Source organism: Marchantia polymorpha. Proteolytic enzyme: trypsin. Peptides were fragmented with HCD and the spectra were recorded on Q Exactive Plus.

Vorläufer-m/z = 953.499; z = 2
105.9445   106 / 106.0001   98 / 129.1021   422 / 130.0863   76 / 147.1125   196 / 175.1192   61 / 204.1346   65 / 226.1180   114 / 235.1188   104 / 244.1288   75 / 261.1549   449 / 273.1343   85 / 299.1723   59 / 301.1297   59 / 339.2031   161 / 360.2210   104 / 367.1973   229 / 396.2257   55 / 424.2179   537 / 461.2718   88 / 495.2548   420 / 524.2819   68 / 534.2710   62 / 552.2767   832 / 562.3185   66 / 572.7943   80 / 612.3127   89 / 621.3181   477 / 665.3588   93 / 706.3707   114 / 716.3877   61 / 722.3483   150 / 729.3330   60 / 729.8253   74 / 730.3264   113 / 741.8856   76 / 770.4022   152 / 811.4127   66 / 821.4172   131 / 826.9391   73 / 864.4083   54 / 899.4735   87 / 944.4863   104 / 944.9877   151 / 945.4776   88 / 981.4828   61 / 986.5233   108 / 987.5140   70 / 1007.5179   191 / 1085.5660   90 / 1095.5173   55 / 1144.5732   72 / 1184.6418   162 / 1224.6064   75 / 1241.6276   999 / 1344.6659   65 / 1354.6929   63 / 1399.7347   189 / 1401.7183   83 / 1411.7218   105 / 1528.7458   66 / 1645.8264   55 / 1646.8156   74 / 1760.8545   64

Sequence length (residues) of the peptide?
19 residues long.

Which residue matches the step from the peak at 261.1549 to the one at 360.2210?
The spacing comes out at 99.0661. That corresponds to valine (V), residue mass 99.0684.

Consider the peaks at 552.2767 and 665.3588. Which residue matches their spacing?
The step is 113.0821; leucine or isoleucine (L/I) has residue mass 113.0841 and matches it.

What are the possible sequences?
(pyro)-QAALGAGLPHSVVC(cam)TTVNK
Probability correct: 99%
Competing matches: none found

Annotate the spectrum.
147.1125 y1, 261.1549 y2, 360.2210 y3, 461.2718 y4, 562.3185 y5, 722.3483 y6, 821.4172 y7, 1007.5179 y9, 1144.5732 y10, 572.7943 y10^2, 1241.6276 y11, 621.3181 y11^2, 1411.7218 y13, 706.3707 y13^2, 741.8856 y14^2, 770.4022 y15^2, 826.9391 y16^2, 367.1973 b4, 424.2179 b5, 495.2548 b6, 552.2767 b7, 665.3588 b8, 899.4735 b10, 1085.5660 b12, 1184.6418 b13, 1344.6659 b14, 1645.8264 b17, 129.1021 y1-H2O, 130.0863 y1-NH3, 244.1288 y2-NH3, 1224.6064 y11-NH3, 612.3127 y11-H2O^2, 534.2710 b7-H2O, 1528.7458 b16-H2O, 226.1180 a3, 339.2031 a4, 396.2257 a5, 524.2819 a7, 944.4863 precursor-H2O^2, 944.9877 precursor-NH3^2, 235.1188 internal PH, 299.1723 internal LGAG

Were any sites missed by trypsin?
It has none.

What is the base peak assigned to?
The identity of the m/z 1241.6276 peak is y11: the last 11 residues (PHSVVCTTVNK), charge 1+.